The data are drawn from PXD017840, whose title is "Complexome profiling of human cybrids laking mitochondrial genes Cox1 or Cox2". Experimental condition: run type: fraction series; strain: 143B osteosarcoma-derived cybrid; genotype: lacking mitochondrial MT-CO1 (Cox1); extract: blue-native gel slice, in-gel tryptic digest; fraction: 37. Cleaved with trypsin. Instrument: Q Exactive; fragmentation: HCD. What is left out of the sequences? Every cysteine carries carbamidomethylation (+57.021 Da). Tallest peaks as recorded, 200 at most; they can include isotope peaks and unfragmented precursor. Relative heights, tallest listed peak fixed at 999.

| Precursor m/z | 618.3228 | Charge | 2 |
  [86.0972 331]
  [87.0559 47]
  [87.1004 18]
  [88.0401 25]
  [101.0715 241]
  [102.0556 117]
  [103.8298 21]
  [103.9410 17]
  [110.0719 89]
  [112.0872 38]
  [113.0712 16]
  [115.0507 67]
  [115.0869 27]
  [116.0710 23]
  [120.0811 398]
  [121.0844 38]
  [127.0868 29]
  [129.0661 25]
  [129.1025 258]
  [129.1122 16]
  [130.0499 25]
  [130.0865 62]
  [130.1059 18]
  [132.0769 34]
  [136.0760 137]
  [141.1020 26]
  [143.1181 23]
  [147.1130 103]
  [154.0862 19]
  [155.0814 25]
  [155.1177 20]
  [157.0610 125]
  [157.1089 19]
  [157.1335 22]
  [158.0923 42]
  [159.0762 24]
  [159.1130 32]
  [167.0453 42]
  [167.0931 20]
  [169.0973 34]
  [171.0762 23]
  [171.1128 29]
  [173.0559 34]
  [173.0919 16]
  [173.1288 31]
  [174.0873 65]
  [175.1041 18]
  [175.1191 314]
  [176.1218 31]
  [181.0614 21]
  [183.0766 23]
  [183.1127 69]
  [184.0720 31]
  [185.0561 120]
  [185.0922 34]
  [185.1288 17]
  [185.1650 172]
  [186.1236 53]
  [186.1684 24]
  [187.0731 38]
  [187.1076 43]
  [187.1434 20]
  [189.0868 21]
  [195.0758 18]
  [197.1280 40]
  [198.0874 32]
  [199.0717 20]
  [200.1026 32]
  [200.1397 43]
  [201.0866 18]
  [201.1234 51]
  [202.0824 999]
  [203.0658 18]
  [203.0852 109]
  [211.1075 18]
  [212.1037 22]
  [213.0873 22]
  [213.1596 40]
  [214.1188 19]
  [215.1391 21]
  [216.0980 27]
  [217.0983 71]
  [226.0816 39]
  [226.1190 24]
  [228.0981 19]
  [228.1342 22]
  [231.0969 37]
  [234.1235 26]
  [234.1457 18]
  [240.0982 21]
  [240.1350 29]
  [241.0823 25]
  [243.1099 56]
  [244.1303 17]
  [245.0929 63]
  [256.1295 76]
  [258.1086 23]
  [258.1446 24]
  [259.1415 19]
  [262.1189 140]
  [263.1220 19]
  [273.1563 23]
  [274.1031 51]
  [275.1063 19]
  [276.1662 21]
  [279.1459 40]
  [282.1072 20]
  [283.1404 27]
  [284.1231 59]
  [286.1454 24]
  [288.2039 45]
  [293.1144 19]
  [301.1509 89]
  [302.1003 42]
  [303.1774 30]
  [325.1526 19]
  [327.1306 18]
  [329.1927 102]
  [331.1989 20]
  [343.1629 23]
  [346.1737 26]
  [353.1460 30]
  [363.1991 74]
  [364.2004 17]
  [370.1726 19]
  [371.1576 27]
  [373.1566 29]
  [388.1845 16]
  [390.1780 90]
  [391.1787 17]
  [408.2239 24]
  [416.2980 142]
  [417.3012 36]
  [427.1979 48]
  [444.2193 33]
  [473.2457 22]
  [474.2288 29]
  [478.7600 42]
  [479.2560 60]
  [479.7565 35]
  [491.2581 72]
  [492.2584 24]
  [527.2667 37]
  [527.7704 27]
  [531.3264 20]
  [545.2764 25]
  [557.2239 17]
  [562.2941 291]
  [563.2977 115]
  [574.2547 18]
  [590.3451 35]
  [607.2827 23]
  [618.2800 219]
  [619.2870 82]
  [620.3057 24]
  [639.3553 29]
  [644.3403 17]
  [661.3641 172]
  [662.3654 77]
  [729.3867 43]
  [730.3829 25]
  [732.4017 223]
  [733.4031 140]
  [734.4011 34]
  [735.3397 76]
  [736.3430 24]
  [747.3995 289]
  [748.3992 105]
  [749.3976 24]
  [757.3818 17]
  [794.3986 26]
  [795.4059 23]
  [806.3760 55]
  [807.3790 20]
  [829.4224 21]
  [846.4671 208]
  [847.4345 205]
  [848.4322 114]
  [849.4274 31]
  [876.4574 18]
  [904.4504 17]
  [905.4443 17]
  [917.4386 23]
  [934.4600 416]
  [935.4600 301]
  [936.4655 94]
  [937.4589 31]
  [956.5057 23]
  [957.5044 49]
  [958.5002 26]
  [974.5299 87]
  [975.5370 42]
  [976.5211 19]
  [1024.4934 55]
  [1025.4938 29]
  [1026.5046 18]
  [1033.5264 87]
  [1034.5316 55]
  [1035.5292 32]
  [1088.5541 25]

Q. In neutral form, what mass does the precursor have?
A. Subtract 1.00728 from the m/z and multiply the result by 2: 1234.631 Da.

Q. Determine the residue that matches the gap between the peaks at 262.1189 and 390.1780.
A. The separation is 128.0591, consistent with glutamine (Q) at residue mass 128.0586.

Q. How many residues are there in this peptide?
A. Number of residues: 10.

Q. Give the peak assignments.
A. 86.10 imm(L/I); 87.06 imm(N); 87.10 imm(L/I) 13C; 88.04 imm(D); 101.07 imm(Q); 102.06 imm(E); 112.09 imm(R-17); 120.08 imm(F); 121.08 imm(F) 13C; 129.11 imm(R); 157.11 y1-18; 158.09 y1-17; 175.12 y1; 176.12 y1 13C; 234.12 a2; 245.09 b2-17; 262.12 b2; 263.12 b2 13C; 288.20 y2; 390.18 b3; 391.18 b3 13C; 416.30 y3; 417.30 y3 13C; 478.76 y8-18(2+); 479.26 y8-17(2+); 479.76 y8-17(2+) 13C; 531.33 y4; 729.39 y6-18; 747.40 y6; 748.40 y6 13C; 749.40 y6 13C2; 846.47 y7; 957.50 y8-17; 958.50 y8-17 13C; 974.53 y8; 975.54 y8 13C

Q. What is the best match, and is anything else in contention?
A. FNQVESDKLR (prob. 0.99)

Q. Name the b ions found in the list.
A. b2 and b3.

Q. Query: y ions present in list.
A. y1, y2, y3, y4, y6, y7 and y8.

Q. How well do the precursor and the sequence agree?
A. Theoretical m/z 618.3226; mass error +0.4 ppm.